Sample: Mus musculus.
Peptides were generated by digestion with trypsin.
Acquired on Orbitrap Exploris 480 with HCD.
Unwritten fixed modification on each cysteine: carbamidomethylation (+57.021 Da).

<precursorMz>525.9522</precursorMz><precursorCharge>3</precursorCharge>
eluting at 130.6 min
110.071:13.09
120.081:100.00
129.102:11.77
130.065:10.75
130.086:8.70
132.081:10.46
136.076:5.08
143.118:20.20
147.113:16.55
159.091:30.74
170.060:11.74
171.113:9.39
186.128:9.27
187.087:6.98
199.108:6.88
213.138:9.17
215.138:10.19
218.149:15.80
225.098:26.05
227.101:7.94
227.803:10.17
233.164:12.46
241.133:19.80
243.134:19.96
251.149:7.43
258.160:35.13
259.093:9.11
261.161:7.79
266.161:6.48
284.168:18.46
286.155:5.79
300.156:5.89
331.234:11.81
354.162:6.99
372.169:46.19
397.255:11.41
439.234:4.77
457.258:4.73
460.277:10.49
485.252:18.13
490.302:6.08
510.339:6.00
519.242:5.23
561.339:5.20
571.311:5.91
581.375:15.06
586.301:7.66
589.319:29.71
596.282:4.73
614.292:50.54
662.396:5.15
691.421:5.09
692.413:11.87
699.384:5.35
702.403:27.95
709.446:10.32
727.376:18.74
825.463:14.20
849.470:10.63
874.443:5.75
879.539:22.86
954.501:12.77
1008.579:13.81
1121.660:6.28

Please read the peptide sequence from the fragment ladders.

With m/z 525.9522 and charge 3+, the precursor has a neutral mass of 1574.835 Da.

y ions read from the C-terminal end; the starting point is water plus a proton (19.018):
y1 147.113: +128.095 = K
y2 218.149: +71.036 = A
y3 331.234: +113.085 = L/I
y4 460.277: +129.043 = E
y5 589.319: +129.042 = E
y6 702.403: +113.084 = L/I
y7 849.470: +147.067 = F
From: last y ion; to: whole peptide (MH+); difference: 726.37 = a gap, not read here

Beginning at a proton (1.007), read the b ions from the N-terminus:
b2 225.098: +224.091 = a mass that would fit H + S
b3 372.169: +147.071 = F
b4 485.252: +113.083 = L/I
b5 614.292: +129.040 = E
b6 727.376: +113.084 = L/I
b7 874.443: +147.067 = F

These steps get as far as [224.091]FLELFLEELAK, leaving the gaps open. Mass does not tell L from I, so L stands for either.

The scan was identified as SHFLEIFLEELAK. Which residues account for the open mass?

224.091: SH, 224.091 by calculation
The peptide's calculated mass is 1574.834 Da.

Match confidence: 0.99
Annotated peaks: 147.113 = y_1, 218.149 = y_2, 331.234 = y_3, 460.277 = y_4, 589.319 = y_5, 702.403 = y_6, 849.470 = y_7, 225.098 = b_2, 372.169 = b_3, 485.252 = b_4, 614.292 = b_5, 727.376 = b_6, 874.443 = b_7, 129.102 = y_1-H2O, 130.086 = y_1-NH3, 571.311 = y_5-H2O, 286.155 = y_5-H2O²⁺, 596.282 = b_5-H2O, 457.258 = a_4, 586.301 = a_5, 699.384 = a_6, 215.138 = internal LE-CO, 233.164 = internal FL-CO, 243.134 = internal LE, 259.093 = internal EE, 261.161 = internal FL, 519.242 = internal FLEE, 110.071 = imm. H, 120.081 = imm. F
Further peaks fit a co-eluting peptide: WVGILEGLQAILHK [z=3] - 397.255 = y_3, 510.339 = y_4, 581.375 = y_5, 879.539 = y_8, 1008.579 = y_9, 1121.660 = y_10